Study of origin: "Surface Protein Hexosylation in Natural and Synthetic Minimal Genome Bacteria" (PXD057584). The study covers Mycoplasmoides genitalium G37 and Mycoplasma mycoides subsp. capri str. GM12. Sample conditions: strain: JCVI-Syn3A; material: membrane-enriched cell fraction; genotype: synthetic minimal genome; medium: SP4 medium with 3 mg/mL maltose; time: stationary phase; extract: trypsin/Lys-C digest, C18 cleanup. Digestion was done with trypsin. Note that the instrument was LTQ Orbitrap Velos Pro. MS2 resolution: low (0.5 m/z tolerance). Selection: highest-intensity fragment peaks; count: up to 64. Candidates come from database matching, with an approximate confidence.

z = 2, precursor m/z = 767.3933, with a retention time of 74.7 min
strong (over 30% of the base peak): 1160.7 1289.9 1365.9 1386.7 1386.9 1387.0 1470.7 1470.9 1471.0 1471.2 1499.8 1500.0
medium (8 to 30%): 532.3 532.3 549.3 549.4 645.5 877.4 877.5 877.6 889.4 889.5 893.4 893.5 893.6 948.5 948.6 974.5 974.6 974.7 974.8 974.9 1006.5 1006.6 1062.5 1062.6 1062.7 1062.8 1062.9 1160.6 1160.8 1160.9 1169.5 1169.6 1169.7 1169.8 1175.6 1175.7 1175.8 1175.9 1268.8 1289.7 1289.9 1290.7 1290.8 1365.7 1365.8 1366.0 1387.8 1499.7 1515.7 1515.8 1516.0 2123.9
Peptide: FPEGESEIIQSVAK
Reliability: 0.80
Close rivals: -
Fragment matches: 532.3 = y5 or a5; 645.5 = y6; 889.5 = b8; 974.6 = y9; 1160.7 = y11; 1289.9 = y12; 1386.9 = y13